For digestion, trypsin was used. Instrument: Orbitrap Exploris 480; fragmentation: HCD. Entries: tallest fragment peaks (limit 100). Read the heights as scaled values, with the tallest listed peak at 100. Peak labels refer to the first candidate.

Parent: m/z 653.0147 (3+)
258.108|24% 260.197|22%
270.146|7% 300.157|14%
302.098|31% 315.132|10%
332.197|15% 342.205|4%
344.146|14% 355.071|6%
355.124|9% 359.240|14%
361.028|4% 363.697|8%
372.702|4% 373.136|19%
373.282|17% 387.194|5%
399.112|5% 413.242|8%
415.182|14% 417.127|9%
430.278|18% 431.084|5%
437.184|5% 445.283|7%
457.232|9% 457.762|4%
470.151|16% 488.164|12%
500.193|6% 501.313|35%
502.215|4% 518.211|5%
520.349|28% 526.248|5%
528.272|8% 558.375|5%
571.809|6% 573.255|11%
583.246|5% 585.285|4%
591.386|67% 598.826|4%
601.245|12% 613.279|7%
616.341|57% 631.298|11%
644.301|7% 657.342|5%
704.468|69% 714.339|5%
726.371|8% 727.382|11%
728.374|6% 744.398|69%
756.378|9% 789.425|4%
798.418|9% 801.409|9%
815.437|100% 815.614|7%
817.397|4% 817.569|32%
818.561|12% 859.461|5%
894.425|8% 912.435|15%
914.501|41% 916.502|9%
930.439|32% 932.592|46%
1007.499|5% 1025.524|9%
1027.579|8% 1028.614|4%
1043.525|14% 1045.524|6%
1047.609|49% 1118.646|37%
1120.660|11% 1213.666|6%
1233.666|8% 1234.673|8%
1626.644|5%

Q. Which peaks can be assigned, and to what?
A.
m/z 815.437: y8
m/z 744.398: y7
m/z 616.341: y6
m/z 914.501: y9
m/z 501.313: y5
m/z 930.439: b9
m/z 258.108: int(DAA)
m/z 430.278: y4
m/z 912.435: b9-18
m/z 300.157: y6-17^2+
m/z 344.146: int(IDD)
m/z 359.240: y3
m/z 1043.525: b10
m/z 631.298: b6
m/z 727.382: y7-17
m/z 315.132: int(AQD)
m/z 457.232: int(IDDL)
m/z 801.409: b8
m/z 1025.524: b10-18
m/z 798.418: y8-17
m/z 413.242: int(LLGE)
m/z 363.697: y7-18^2+
m/z 1027.579: y10
m/z 726.371: b7-18
m/z 270.146: b3-18
m/z 613.279: b6-18
m/z 1213.666: y12
m/z 500.193: b5-18
m/z 518.211: b5
m/z 598.826: y12-17^2+
m/z 342.205: int(DLL)
m/z 457.762: y9^2+
m/z 372.702: y7^2+

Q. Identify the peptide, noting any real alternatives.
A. SSIDDLLGEIVAQDAALAR - 99%

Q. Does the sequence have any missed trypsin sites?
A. No, none.

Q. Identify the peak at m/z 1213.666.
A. What appears at m/z 1213.666 is y12, namely the last 12 residues (GEIVAQDAALAR), charge 1+.